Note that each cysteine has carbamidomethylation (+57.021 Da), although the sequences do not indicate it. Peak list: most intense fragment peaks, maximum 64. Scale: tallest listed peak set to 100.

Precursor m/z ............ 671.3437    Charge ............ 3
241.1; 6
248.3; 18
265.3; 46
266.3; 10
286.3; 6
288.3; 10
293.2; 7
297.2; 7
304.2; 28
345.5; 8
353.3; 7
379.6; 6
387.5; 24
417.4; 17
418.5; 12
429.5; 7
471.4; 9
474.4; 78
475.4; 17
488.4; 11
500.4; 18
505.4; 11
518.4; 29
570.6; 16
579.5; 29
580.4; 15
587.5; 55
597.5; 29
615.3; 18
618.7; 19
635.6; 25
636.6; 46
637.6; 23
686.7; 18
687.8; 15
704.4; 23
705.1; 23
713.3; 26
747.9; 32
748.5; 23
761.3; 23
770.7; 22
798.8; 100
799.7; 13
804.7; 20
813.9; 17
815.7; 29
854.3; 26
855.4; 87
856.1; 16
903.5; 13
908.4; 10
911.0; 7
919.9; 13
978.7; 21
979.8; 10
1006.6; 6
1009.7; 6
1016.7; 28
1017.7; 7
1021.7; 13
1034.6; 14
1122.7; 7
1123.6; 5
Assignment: [+27.9949]-FQLTDCQIYEVLSVIR, highly likely
Modifications: formylation on the N-terminus
Elemental formula: C90H142N22O28S
Calculated monoisotopic mass: 2011.0085 Da
Precursor error: +0.4 ppm
Matched intensity: 52%
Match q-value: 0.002
Protein's organism: Homo sapiens
Measured neutral mass: 2011.009 Da
Stretches of unproven order: F1-Q2, D5-I8
Annotation: 798.8 -> y13++; 855.4 -> y14++; 474.4 -> y4; 587.5 -> y5; 747.9 -> y12++; 815.7 -> y7; 518.4 -> b4; 304.2 -> b2; 713.3 -> b11++; 387.5 -> y3; 704.4 -> b11-H2O++; 978.7 -> y8; 804.7 -> b13-H2O++; 500.4 -> b4-H2O; 686.7 -> y6; 475.4 -> y4 iso1; 417.4 -> b3; 1034.6 -> b8; 919.9 -> b15++; 903.5 -> b7-H2O; 288.3 -> y2; 979.8 -> y8 iso1; 286.3 -> b2-H2O; 1006.6 -> a8

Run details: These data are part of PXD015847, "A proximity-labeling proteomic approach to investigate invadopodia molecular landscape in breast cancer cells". Taxonomy: Homo sapiens. The digesting enzyme was trypsin. MS instrument: LTQ Orbitrap Velos. MS2 resolution: low (0.5 m/z tolerance).